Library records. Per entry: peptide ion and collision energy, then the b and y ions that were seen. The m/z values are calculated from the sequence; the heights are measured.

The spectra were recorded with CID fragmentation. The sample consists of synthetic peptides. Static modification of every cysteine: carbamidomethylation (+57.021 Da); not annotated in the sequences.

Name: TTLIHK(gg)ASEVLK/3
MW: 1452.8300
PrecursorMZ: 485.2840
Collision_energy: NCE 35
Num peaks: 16
203.103 9 b2+
359.265 1 y3+
429.271 1 b4+
440.256 2 b7++
444.761 6 y7++
513.291 13 y8++
548.293 1 b9++
566.330 1 b5+
569.833 20 y9++
575.340 5 y5+
597.828 3 b10++
626.375 100 y10++
646.377 3 y6+
654.370 3 b11++
676.898 10 y11++
888.515 1 y7+

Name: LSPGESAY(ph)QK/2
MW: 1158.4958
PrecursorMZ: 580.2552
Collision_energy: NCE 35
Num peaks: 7
480.197 100 y8++
484.240 1 b5+
518.201 1 y3+
523.713 3 y9++
571.272 18 b6+
676.270 3 y5+
959.387 5 y8+

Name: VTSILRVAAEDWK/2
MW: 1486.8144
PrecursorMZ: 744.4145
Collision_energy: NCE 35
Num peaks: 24
288.155 4 b3+
333.192 32 y2+
448.219 6 y3+
514.324 2 b5+
544.298 2 y9++
577.262 3 y4+
578.322 1 b11++
600.840 1 y10++
644.356 6 y11++
648.299 9 y5+
670.425 10 b6+
671.362 4 b12++
694.880 5 y12++
719.336 6 y6+
769.493 4 b7+
818.404 4 y7+
840.530 11 b8+
911.567 8 b9+
974.505 3 y8+
1040.610 17 b10+
1087.589 3 y9+
1155.637 100 b11+
1287.706 2 y11+
1341.716 13 b12+

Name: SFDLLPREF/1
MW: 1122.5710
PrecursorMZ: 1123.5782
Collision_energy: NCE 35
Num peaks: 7
350.135 2 b3+
548.283 12 y4+
661.367 4 y5+
774.451 100 y6+
829.457 6 b7+
889.478 5 y7+
958.499 10 b8+

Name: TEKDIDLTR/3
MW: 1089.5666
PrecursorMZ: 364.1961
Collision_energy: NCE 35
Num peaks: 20
175.119 28 y1+
195.129 13 y3++
231.098 21 b2+
237.613 2 b4++
252.642 9 y4++
276.167 64 y2+
294.155 6 b5++
309.184 23 y5++
351.669 87 b6++
359.193 100 b3+
389.251 75 y3+
408.211 13 b7++
430.745 74 y7++
458.735 11 b8++
474.219 21 b4+
495.267 43 y8++
504.278 30 y4+
587.304 9 b5+
617.362 2 y5+
702.330 15 b6+